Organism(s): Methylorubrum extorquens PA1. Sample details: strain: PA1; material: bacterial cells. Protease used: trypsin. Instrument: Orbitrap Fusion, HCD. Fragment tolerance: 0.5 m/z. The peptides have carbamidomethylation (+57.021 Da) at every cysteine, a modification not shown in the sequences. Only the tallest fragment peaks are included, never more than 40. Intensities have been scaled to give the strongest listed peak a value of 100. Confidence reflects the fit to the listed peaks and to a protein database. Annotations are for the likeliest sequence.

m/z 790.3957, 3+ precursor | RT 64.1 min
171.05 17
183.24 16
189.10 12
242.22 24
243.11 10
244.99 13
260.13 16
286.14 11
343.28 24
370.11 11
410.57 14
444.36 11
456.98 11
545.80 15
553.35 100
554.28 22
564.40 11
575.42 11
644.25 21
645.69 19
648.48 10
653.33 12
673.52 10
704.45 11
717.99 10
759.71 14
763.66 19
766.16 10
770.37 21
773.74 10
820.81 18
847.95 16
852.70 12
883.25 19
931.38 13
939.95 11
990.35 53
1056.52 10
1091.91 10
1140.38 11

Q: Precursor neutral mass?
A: 2368.165 Da [(m/z − 1.00728) × 3].

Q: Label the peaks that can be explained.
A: 343.28 (y3 +PAR); 553.35 (y5 +PL); 763.66 (y7 +PI); 883.25 (y17++); 939.95 (y18++ +L); 990.35 (y19++ +T); 189.10 (b2 +TS); 260.13 (b3 +A); 545.80 (b10++); 717.99 (b14++); 852.70 (b17++ +DGP); 648.48 (y6-H2O); 171.05 (b2-H2O); 242.22 (b3-H2O); 673.52 (b13-H2O++); 554.28 (y5 M+1)

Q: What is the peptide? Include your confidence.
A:
#1 TSAMTLAERESEGADGPIPLPAR | 99%

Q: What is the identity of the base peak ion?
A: It is y5 at m/z 553.35: the last 5 residues (PLPAR), charge 1+.

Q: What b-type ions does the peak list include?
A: b2, b3, b10, b14 and b17.

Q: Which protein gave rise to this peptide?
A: HTH gntR-type domain-containing protein (TK0001_1242, A0A2N9AKH3), residues 2 to 24.